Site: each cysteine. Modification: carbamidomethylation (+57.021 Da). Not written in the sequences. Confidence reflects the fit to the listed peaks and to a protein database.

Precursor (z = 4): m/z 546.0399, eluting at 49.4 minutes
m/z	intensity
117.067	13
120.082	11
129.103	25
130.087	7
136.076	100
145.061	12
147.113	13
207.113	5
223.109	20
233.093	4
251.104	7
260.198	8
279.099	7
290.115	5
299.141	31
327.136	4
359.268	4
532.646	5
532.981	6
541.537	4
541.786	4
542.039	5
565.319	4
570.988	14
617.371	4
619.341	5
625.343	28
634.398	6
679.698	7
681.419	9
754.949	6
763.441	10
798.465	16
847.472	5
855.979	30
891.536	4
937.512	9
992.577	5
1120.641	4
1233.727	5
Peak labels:
ion	m/z
y1	147.113
y2	260.198
y3	359.268
y5	634.398
y6	763.441
y7	891.536
y8	992.577
y9	1120.641
y10	1233.727
y10 2+	617.371
y11 2+	681.419
y12 2+	754.949
y13 2+	798.465
y13 3+	532.646
y14 2+	855.979
y14 3+	570.988
y15 2+	937.512
y15 3+	625.343
y16 3+	679.698
b2	145.061
y1-H2O	129.103
y1-NH3	130.087
y14-NH3 2+	847.472
b3-H2O	290.115
a2	117.067
precursor-H2O 4+	541.537
precursor-NH3 4+	541.786
internal SY-CO	223.109
internal SY-H2O	233.093
internal SY	251.104
internal YD	279.099
internal YY-CO	299.141
internal YY	327.136
imm(F)	120.082
imm(Y)	136.076
y13 3+ 13C	532.981
precursor-NH3 4+ 13C	542.039
Rank 1: GSYYDSFKLQTKEFQVLK 99%
Mods: none; Matched intensity: 97%; Taxon: Homo sapiens

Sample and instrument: Material from Homo sapiens was analysed. Enzyme: trypsin. Fragmentation technique: HCD.